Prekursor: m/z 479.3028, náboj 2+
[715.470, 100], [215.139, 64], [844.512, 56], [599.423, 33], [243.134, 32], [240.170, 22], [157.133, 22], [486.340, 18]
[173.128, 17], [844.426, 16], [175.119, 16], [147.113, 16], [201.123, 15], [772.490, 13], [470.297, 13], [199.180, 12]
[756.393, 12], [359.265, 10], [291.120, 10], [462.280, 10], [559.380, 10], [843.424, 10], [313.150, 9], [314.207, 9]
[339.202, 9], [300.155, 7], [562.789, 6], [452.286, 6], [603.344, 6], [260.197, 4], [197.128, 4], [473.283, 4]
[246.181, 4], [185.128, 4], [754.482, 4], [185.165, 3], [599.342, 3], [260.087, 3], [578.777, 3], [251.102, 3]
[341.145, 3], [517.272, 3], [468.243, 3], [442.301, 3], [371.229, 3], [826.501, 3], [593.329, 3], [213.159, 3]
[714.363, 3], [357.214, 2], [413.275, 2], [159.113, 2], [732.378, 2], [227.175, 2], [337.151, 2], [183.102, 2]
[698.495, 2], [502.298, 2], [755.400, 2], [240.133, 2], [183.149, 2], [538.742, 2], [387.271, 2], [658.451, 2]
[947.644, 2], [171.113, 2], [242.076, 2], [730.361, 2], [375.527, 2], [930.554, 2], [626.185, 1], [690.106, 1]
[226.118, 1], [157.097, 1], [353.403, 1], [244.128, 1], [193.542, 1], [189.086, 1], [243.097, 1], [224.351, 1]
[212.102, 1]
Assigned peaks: 147.11 (y1 +K), 246.18 (y2 +V), 359.27 (y3 +L), 559.38 (y5 +SL), 658.45 (y6 +V), 715.47 (y7 +G), 844.51 (y8 +E), 243.13 (b2 +IE), 300.16 (b3 +G), 599.34 (b6 +VSL), 826.50 (y8-18), 468.24 (b5-18), 215.14 (a2), 470.30 (prec-18(2+)), 157.10 (int(GV)), 173.13 (int(SL-28)), 185.17 (int(LV-28)), 199.18 (int(LL-28)), 201.12 (int(SL)), 213.16 (int(LV)), 226.12 (int(GVS-18)), 227.18 (int(LL)), 244.13 (int(GVS)), 314.21 (int(SLL)), 357.21 (int(GVSL)), 413.28 (int(VSLL))
Suggested sequence: IEGVSLLVK
P(correct): 99%
Mods: none | Molecular formula: C44H80N10O13 | Calculated mass: 956.5906 Da | Precursor error: +0.4 ppm | Matched intensity: 56% | Measured neutral mass: 956.591 Da | Stretches of unproven order: S5-L6

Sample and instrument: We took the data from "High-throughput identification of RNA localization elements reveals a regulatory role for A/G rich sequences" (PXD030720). Species of origin: Mus musculus. Sample details: material: RNA pull-down eluate from differentiated neuronal cell lysate; extract: desthiobiotinylated RNA affinity purification. The protein sample was treated with trypsin for digestion. Instrument | Q Exactive HF. Fragment m/z values are singly charged equivalents where a charge could be assigned, and as recorded otherwise.